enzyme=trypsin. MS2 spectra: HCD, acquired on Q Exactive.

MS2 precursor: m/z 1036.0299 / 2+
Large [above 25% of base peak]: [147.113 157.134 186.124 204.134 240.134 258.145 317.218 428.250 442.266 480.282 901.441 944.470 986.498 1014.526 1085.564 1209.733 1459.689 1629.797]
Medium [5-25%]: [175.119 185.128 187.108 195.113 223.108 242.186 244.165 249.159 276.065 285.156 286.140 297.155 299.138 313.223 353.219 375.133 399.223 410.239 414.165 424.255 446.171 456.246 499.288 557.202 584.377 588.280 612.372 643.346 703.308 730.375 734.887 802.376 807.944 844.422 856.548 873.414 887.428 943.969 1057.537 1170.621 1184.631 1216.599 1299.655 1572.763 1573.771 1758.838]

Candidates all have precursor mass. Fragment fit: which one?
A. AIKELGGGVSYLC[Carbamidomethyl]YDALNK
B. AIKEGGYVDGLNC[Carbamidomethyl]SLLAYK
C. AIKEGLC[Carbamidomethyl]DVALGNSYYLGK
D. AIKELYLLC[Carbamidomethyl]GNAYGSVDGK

The peptide is AIKEGLC[Carbamidomethyl]DVALGNSYYLGK (C). Looking at matched b and y ions, we get 9 for A, 9 for B, 26 for C and 8 for D.

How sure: very high, 99%
Labelled peaks: 204.134 (y2) | 317.218 (y3) | 901.441 (y8) | 480.282 (y4) | 442.266 (b4) | 1085.564 (y10) | 157.134 (a2) | 1014.526 (y9) | 944.470 (y17++ iso1) | 147.113 (y1) | 1459.689 (y13) | 240.134 (int. KE-H2O) | 428.250 (int. IKEG) | 1629.797 (y15) | 258.145 (int. KE) | 986.498 (b9) | 186.124 (y2-H2O) | 1184.631 (y11) | 643.346 (y5) | 730.375 (y6) | 286.140 (int. DVA) | 424.255 (b4-H2O) | 943.969 (y17++) | 612.372 (b6) | 887.428 (b8) | 185.128 (b2) | 1299.655 (y12) | 1758.838 (y16) | 1170.621 (b11) | 499.288 (b5) | 1057.537 (b10) | 844.422 (y7) | 446.171 (int. GLC[Carbamidomethyl]D) | 276.065 (int. C[Carbamidomethyl]D) | 584.377 (a6) | 242.186 (int. IK) | 399.223 (int. DVAL) | 285.156 (int. LGN) | 414.165 (int. SYY) | 375.133 (int. C[Carbamidomethyl]DV) | 313.223 (b3) | 1573.771 (b15-H2O) | 1572.763 (y14) | 187.108 (y2-NH3)